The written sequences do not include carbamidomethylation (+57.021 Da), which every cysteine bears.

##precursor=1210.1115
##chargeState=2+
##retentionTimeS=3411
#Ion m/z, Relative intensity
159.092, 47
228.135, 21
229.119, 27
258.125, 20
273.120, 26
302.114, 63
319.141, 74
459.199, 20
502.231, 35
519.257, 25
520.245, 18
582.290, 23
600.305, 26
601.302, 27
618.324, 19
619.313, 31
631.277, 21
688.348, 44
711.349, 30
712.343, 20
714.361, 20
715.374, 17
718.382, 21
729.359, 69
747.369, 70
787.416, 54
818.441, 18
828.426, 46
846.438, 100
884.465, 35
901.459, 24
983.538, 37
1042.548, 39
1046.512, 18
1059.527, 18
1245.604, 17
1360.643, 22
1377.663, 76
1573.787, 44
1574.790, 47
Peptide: EVVQGSFVPVPSFWGLVNSAWN
Confidence: 90%
Modified residues: none; Precursor mass error: +3.1 ppm; Organism: Homo sapiens; Order not shown by the fragments: E1-V2, V3-S6, P9-V10, P11-F13, W14-A20, W21-N22
Ions assigned:
mz,ion
846.44,b8
1377.66,y12
319.14,y2
747.37,b7
729.36,b7-H2O
302.11,y2-NH3
1574.79,y14 iso1
159.09,imm W
828.43,b8-H2O
688.35,int(PSFWGL)
1573.79,y14
229.12,b2
273.12,int(QGS)
600.31,b6
582.29,b6-H2O
1360.64,y12-NH3
228.14,int(VQ)
714.36,int(PVPSFW)
459.20,y4-H2O
258.13,int(AW)
1046.51,y9
818.44,a8

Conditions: The material is from Homo sapiens. Which fragmentation method? HCD.